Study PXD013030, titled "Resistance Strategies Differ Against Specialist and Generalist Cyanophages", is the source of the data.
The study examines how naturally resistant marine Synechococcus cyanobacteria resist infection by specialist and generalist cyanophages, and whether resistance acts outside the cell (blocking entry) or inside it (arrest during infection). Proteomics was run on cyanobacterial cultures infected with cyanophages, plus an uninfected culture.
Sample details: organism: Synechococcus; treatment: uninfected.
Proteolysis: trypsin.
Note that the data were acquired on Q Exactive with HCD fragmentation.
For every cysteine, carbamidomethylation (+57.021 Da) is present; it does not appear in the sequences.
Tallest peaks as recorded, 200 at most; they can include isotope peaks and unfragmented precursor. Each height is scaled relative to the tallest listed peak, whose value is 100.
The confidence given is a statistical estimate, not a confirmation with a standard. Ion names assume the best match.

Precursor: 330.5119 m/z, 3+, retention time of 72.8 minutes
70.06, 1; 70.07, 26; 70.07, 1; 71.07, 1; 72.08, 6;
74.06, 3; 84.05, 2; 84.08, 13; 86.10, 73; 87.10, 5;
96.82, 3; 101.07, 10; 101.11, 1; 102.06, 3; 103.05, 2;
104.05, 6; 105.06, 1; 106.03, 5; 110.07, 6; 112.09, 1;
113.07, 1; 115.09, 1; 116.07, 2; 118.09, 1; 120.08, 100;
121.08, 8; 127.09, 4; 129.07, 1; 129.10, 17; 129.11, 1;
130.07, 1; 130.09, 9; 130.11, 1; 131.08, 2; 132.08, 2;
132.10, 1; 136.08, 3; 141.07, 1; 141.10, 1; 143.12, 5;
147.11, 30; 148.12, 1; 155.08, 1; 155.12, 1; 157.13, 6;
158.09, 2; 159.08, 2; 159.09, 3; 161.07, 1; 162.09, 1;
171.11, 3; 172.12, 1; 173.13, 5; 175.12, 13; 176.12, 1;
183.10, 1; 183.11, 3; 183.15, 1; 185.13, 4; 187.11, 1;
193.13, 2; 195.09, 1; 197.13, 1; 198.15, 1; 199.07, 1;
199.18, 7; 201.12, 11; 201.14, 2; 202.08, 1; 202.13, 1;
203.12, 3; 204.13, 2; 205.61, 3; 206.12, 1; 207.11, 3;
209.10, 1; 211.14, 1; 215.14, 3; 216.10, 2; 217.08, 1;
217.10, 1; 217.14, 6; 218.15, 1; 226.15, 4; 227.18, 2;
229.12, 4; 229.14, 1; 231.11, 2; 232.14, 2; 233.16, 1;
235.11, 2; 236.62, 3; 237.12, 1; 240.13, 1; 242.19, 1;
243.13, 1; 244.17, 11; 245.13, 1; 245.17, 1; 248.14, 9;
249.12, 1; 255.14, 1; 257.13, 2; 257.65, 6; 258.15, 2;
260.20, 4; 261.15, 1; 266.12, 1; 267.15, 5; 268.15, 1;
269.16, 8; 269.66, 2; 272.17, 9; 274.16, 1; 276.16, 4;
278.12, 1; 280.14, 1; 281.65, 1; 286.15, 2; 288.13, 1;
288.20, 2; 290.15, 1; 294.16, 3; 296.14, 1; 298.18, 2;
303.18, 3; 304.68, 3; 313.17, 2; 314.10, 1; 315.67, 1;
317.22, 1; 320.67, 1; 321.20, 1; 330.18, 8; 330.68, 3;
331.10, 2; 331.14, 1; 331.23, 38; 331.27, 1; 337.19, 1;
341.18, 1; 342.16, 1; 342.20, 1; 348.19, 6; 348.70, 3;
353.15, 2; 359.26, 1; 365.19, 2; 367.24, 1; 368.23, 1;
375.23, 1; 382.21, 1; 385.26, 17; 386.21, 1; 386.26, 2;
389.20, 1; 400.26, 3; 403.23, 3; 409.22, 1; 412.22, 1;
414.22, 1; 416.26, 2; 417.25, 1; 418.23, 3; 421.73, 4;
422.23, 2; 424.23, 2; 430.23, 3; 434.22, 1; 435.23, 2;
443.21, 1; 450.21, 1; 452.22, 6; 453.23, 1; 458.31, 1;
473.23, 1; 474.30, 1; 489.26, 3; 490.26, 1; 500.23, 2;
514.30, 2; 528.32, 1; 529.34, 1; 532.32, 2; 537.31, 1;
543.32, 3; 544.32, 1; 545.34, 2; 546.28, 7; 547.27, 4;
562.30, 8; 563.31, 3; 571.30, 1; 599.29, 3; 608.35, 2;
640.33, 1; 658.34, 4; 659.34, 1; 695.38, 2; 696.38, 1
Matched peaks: y1+ 147.11; y1++ 74.06; y2+ 244.17; y4+ 400.26; y5+ 537.31; y5++ 269.16; y6+ 608.35; y6++ 304.68; y7+ 695.38; y7++ 348.19; y8++ 421.73; y1-H2O+ 129.10; y1-NH3+ 130.09; y2-H2O+ 226.15; a2+ 267.15; AHG internal 266.12; SAH-H2O internal 278.12; HGV internal 294.16; SAH internal 296.14; AHGV internal 365.19; imm P 70.07; imm V 72.08; imm K-NH3 84.08; imm K 101.11; imm H 110.07; imm F 120.08; imm P isotope 71.07; imm F isotope 121.08; y1+ isotope 148.12; y2+ isotope 245.17; a2+ isotope 268.15; y5++ isotope 269.66; y7++ isotope 348.70; y8++ isotope 422.23; y7+ isotope 696.38
Candidates:
1) FFSAHGVPK, 99%
Modifications: none
Elemental formula: C48H68N12O11
Bonds covered: 7 of 8
Peptide ends: one end was not made by the enzyme
Residues the ladder does not order: G6-V7